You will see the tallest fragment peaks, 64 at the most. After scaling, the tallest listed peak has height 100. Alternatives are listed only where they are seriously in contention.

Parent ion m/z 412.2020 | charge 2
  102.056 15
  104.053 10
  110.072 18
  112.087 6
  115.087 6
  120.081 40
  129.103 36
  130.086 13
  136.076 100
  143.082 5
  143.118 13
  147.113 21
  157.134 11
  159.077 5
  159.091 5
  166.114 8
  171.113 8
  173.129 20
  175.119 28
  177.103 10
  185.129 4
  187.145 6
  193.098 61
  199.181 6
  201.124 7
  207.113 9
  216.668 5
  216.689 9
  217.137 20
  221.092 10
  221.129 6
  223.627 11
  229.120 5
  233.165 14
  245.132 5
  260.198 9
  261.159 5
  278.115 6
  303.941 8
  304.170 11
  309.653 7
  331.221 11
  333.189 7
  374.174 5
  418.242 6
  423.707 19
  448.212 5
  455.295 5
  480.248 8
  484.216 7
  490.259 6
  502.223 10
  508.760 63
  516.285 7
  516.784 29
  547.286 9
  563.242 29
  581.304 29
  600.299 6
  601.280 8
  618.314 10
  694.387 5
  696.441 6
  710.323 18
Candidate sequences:
1. LFDDASR - 95%
Mods: none; Mass error: +2.7 ppm; Share of listed intensity explained: 17%; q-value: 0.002; Taxon: Mus musculus; Observed mass: 822.389 Da; Stretches of unproven order: A5-S6
Ions assigned:
112.087  R-NH3 immonium
120.081  F immonium
175.119  y1
233.165  a2
261.159  b2
333.189  y3
448.212  y4
563.242  y5
710.323  y6

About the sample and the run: The sample is from Mus musculus. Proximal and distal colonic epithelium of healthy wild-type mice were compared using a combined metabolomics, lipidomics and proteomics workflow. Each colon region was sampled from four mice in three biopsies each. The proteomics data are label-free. The sample: genotype: wild type; health: healthy. The digesting enzyme was trypsin. Which instrument and fragmentation? Q Exactive HF-X and HCD.